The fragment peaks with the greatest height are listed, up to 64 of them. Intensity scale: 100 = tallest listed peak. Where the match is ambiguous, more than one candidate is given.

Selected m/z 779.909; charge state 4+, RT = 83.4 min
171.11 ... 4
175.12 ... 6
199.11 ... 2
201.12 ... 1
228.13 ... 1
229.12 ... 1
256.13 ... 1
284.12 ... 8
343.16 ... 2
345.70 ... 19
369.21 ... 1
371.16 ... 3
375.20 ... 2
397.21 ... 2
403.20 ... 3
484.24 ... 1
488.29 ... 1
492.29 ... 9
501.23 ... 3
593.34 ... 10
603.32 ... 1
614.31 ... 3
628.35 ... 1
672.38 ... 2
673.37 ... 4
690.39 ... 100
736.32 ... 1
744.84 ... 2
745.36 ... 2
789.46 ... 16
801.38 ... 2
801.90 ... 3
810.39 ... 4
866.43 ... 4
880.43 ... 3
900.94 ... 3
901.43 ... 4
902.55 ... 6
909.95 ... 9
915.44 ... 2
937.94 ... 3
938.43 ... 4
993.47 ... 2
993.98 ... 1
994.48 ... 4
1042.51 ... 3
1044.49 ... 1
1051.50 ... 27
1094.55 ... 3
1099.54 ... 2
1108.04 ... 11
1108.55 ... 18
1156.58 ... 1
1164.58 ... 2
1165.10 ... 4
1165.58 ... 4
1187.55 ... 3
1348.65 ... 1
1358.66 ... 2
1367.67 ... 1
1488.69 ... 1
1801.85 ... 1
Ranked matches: {"GGIDSALMGLGHASVHDLSPADILVPTGFIR": "99%"}
Mods: none; Formula: C138H222N38O42S; Matched intensity: 85%; Bonds covered: 15 of 30; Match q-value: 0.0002; Protein: Pre-mycofactocin synthase (mftD, P9WND7); Location: 356-386; Protein's organism: Mycobacterium tuberculosis
Annotated peaks: int. GI (171.11), y1 (175.12), int. PT (199.11), int. LS (201.12), b3 (228.13), int. ID (229.12), int. SPA (256.13), int. PAD (284.12), b4 (343.16), y6^2 (345.70), int. LSPA (369.21), int. SPAD (371.16), int. PADI (397.21), int. SALM (403.20), y4 (492.29), b6 (501.23), y5 (593.34), b7 (614.31), y6-H2O (672.38), y6-NH3 (673.37), y6 (690.39), b8 (745.36), y7 (789.46), b18^2 (866.43), b19-H2O^2 (900.94), b19-H2O^2 isotope (901.43), y8 (902.55), b19^2 (909.95), b21^2 (993.98), b22-H2O^2 (1042.51), b22^2 (1051.50), b23^2 (1108.04), b23^2 isotope (1108.55), b24^2 (1164.58), b24^2 isotope (1165.10), b24^2 2nd isotope (1165.58), b15-H2O (1348.65)

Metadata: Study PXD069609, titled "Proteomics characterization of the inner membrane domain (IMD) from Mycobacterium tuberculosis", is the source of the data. Species sampled: Mycobacterium tuberculosis TBR27. Membrane fractions pelleted, SDS-PAGE short run, in-gel trypsin digestion; nanoLC on C18 column, 150 min gradient, Q Exactive DDA, HCD. Sample conditions: material: inner membrane domain fraction; medium: Middlebrook 7H9 with OADC. The peptides come from proteins digested with trypsin. The mass spectrometer used for acquisition was Q Exactive.